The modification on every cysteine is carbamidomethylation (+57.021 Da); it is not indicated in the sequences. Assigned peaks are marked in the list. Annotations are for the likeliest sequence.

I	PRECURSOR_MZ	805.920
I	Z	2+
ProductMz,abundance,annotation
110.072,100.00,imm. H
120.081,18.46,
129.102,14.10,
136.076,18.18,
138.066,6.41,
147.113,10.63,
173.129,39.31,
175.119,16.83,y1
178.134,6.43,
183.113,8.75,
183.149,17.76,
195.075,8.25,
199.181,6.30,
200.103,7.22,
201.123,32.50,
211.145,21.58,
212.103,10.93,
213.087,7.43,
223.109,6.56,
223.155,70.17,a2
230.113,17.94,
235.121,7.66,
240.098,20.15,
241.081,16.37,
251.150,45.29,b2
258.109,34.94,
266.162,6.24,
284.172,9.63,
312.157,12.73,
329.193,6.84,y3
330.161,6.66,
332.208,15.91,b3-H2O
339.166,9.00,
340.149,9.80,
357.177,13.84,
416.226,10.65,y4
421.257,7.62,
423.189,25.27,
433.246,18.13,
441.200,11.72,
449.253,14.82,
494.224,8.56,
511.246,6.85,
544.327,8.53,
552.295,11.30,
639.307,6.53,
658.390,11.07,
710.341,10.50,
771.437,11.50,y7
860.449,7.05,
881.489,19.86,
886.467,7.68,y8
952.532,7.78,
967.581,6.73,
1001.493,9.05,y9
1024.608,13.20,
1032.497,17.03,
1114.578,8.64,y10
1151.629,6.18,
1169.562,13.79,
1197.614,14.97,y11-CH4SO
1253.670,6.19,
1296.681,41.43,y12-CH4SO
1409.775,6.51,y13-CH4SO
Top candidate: HIVM(ox)IDDLLESPGR
Confidence: fairly high, 90%
Modifications: oxidation on M4
Elemental formula: C69H115N19O23S
Intensity explained: 36%
Backbone bonds with an ion: 8 of 13
Measured neutral mass: 1609.825 Da
Residues the ladder does not order: H1-I2, V3-M4, L8-E10, P12-G13

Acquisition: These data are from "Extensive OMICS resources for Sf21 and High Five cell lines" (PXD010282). Species in the dataset: Spodoptera frugiperda and Trichoplusia ni. Experimental condition: strain: Sf21; material: cells; extract: tryptic peptides, high pH reversed-phase prefractionated; method: MaxQuant Andromeda peak list, HCD FTMS. Digestion was done with trypsin. Note that fragments of known charge are reported as if singly charged.